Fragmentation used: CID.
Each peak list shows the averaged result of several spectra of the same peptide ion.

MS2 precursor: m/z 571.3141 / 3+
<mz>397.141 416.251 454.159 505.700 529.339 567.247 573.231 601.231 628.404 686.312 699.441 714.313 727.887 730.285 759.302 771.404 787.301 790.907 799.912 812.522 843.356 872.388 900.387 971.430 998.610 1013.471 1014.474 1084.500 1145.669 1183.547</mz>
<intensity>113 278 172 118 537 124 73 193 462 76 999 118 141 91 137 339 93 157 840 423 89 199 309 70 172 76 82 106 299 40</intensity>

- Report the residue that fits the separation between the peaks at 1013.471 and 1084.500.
  The distance between the peaks is 71.029, which fits the residue mass of alanine (A), 71.037.

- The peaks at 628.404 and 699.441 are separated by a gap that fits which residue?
  The gap is 71.037, which matches alanine (A), residue mass 71.037.

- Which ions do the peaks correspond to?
  397.14 internal SDGH; 416.25 y3; 529.34 y4; 567.25 b6; 628.40 y5; 686.31 a7; 699.44 y6; 714.31 b7; 727.89 y12(2+); 771.40 y13(2+); 790.91 y14-H2O(2+); 799.91 y14(2+); 812.52 y7; 872.39 a8; 900.39 b8; 998.61 y8; 1013.47 b9; 1014.47 b9 isotope; 1084.50 b10; 1145.67 y9

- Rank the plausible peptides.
  LGSDGHFWIAVLQLR, probability 0.99

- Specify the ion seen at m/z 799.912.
  m/z 799.912 corresponds to y14(2+), i.e. the last 14 residues (GSDGHFWIAVLQLR), charge 2+.